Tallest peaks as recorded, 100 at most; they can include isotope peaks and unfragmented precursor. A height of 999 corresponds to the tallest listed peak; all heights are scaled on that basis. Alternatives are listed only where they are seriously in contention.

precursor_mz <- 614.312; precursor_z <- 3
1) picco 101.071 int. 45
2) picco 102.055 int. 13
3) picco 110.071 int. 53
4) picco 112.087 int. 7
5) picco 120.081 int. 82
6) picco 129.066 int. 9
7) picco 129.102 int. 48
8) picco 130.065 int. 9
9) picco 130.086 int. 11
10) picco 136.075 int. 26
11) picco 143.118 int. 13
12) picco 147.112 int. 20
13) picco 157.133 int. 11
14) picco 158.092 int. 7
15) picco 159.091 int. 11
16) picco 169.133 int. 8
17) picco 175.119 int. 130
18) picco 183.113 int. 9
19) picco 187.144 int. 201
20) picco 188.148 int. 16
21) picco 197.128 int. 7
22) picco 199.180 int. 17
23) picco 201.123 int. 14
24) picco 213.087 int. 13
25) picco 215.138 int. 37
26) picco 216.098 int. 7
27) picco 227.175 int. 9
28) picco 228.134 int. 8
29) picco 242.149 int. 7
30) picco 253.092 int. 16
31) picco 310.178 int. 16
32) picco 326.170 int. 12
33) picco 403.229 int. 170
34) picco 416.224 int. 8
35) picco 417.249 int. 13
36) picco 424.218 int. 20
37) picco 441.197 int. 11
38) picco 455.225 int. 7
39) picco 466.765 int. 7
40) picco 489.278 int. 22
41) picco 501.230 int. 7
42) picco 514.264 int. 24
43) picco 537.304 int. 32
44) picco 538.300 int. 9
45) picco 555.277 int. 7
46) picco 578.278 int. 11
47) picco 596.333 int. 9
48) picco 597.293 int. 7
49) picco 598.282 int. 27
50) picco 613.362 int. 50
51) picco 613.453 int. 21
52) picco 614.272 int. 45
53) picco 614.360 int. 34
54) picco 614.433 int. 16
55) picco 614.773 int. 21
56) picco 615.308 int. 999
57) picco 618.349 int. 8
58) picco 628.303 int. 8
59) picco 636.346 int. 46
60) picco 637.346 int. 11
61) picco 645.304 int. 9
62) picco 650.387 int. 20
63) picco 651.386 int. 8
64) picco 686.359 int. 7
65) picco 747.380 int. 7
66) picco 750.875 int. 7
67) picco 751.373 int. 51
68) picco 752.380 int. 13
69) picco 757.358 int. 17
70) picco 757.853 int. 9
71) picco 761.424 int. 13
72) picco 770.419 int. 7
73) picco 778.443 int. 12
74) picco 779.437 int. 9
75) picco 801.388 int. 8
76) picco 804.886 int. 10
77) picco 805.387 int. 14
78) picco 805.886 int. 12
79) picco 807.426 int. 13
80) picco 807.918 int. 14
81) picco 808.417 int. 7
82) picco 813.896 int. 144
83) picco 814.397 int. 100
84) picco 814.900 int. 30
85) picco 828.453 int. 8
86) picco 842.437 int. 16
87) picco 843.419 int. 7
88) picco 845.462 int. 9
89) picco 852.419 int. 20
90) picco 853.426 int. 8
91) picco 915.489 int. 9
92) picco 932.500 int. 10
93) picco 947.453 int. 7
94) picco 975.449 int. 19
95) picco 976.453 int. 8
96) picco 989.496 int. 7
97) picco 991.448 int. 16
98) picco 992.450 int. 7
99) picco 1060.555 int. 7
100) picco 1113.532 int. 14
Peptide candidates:
1) TILERN(deam)NFTDFTNVR: favoured
2) TILERNN(deam)FTDFTNVR: outside chance
The fragments leave the site open.
Protein match: Adenosine 5'-monophosphoramidase HINT3 (HINT3, Q9NQE9) | Protein positions: 116-130 | Taxon: Homo sapiens | Measured neutral mass: 1839.914 Da
Matched peaks for the leading candidate:
  175.119 y1+
  489.278 y4+
  636.346 y5+
  751.373 y6+
  852.419 y7+
  1113.532 y9+
  757.358 y12++
  813.896 y13++
  215.138 b2+
  842.437 b7+
  989.496 b8+
  158.092 y1-NH3+
  804.886 y13-H2O++
  805.387 y13-NH3++
  197.128 b2-H2O+
  187.144 a2+
  199.180 int(IL-CO)
  216.098 int(TN)
  227.175 int(IL)
  514.264 int(LERN(deam))
  102.055 imm(E)
  112.087 imm(R-NH3)
  120.081 imm(F)
  188.148 a2+ M+1
  637.346 y5+ M+1
  752.380 y6+ M+1
  757.853 y12++ M+1
  805.886 y13-NH3++ M+1
  814.397 y13++ M+1
  814.900 y13++ M+2
  853.426 y7+ M+1

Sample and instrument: Derived from Homo sapiens. Experimental condition: material: ejaculated spermatozoa. Proteins were cut into peptides with trypsin. Fragmented using HCD.